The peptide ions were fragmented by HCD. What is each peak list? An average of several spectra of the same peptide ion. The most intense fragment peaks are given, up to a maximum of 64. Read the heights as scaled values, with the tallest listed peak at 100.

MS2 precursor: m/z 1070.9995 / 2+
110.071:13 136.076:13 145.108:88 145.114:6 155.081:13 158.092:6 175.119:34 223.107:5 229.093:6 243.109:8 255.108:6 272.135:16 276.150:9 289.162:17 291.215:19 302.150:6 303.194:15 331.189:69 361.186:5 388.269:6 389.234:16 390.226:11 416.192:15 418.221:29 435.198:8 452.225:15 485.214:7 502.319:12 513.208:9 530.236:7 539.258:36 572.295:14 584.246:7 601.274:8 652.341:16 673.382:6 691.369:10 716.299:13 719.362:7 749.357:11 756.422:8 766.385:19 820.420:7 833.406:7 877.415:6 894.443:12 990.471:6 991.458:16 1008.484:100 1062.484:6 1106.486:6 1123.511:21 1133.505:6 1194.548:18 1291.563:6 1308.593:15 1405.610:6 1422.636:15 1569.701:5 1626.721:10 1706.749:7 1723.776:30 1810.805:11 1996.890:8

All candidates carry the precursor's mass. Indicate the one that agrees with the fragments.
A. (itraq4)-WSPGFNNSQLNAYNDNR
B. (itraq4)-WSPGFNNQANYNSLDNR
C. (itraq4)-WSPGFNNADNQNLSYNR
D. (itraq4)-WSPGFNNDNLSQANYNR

Answer: C
Matched ions (b and y): 14 for A, 14 for B, 22 for C and 16 for D.

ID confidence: secure
Annotated peaks:
- immonium Y, 136.076
- cleaved tag, 145.108
- internal PG, 155.081
- y1-NH3, 158.092
- y1, 175.119
- internal NN, 229.093
- internal NQ, 243.109
- y2-NH3, 272.135
- y2, 289.162
- internal PGF, 302.150
- a1, 303.194
- b1, 331.189
- a2, 390.226
- internal PGFN, 416.192
- b2, 418.221
- y3-NH3, 435.198
- y3, 452.225
- internal PGFNN, 530.236
- y4, 539.258
- b4, 572.295
- internal PGFNNA, 601.274
- y5, 652.341
- a5, 691.369
- b5, 719.362
- y6-NH3, 749.357
- y6, 766.385
- b6, 833.406
- y7-NH3, 877.415
- y7, 894.443
- y8-H2O, 990.471
- y8-NH3, 991.458
- y8, 1008.484
- precursor-NH3^2, 1062.484
- y9-NH3, 1106.486
- y9, 1123.511
- b9, 1133.505
- y10, 1194.548
- y11-NH3, 1291.563
- y11, 1308.593
- y12-NH3, 1405.610
- y12, 1422.636
- y13, 1569.701
- y14, 1626.721
- y15-NH3, 1706.749
- y15, 1723.776
- y16, 1810.805